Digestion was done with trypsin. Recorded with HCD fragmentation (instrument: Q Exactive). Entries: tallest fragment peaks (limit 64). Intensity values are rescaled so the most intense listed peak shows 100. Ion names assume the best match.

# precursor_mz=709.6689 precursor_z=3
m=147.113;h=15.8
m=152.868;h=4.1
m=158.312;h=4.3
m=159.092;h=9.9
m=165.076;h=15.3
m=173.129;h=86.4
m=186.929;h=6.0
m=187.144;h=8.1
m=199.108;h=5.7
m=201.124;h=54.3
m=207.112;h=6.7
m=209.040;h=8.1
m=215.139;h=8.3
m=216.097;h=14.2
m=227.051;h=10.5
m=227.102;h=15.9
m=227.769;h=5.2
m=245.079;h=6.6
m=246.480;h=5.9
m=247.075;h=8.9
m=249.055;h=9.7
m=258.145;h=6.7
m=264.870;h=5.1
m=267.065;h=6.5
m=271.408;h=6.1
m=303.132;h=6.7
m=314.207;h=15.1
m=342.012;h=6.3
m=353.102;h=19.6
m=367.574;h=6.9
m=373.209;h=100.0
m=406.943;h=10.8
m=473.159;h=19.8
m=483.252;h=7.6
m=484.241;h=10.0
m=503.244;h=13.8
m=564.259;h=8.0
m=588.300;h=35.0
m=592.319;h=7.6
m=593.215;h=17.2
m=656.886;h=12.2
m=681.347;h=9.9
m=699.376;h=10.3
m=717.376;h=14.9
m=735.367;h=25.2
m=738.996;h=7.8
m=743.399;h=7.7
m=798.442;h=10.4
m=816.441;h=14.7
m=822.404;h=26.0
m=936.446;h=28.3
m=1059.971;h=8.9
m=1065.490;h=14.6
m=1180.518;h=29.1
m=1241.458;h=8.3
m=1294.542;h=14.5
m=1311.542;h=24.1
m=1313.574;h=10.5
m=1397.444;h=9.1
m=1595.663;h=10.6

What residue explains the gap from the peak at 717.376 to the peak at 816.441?
Gap: 99.065 | Match: valine (V) | Residue mass: 99.068

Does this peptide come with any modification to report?
Modifications to report: none.

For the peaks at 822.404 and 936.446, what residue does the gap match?
They sit 114.042 apart, and that matches asparagine (N) (residue mass 114.043).

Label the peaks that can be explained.
* 147.113 = y1
* 373.209 = y3
* 588.300 = y5
* 735.367 = y6
* 822.404 = y7
* 936.446 = y8
* 1065.490 = y9
* 1180.518 = y10
* 1311.542 = y11
* 201.124 = b2
* 314.207 = b3
* 717.376 = b7
* 816.441 = b8
* 258.145 = y2-H2O
* 483.252 = y4-H2O
* 484.241 = y4-NH3
* 1294.542 = y11-NH3
* 699.376 = b7-H2O
* 798.442 = b8-H2O
* 173.129 = a2
* 187.144 = int(LT-CO)
* 199.108 = int(PE-CO)
* 215.139 = int(LT)
* 216.097 = int(TN)
* 227.102 = int(PE)
* 245.079 = int(DE)
* 247.075 = int(MD)
* 303.132 = int(STN)

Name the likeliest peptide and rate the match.
1. TVLTSTNVMDENSFSQPEK, 0.99